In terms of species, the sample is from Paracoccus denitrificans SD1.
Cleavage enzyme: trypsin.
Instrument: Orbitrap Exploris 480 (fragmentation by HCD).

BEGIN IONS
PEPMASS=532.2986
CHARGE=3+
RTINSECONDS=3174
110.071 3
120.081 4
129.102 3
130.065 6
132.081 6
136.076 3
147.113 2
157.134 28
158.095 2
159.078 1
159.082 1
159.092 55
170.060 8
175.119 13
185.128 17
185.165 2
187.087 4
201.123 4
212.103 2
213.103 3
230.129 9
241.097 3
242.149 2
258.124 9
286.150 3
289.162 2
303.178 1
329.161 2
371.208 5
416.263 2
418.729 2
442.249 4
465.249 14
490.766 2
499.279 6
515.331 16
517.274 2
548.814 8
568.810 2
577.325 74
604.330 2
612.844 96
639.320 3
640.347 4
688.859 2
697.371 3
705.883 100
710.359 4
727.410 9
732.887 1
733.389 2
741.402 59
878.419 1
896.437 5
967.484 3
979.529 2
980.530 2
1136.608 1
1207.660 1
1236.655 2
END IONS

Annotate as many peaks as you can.
a2+: 157.134
y1-NH3+: 158.095
Imm-W: 159.092
y1+: 175.119
b2+: 185.128
int AW-CO: 230.129
int LQ: 242.149
int AW: 258.124
y2-NH3+: 286.150
y2+: 303.178
int AWA: 329.161
b3+: 371.208
y3+: 416.263
b4+: 442.249
y8-NH3++: 490.766
y8++: 499.279
y4+: 515.331
y9++: 548.814
y10-NH3++: 568.810
y10++: 577.325
y11-NH3++: 604.330
y11++: 612.844
y12-NH3++: 697.371
y12++: 705.883
y6+: 727.410
y13-NH3++: 732.887
y13-NH3++ isotope: 733.389
y13++: 741.402
y8-NH3+: 980.530
y10-NH3+: 1136.608
y11-NH3+: 1207.660

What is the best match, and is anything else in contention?
1. IAWAGVNRPDVLQR | confident, 99%

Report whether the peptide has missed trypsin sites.
No, none.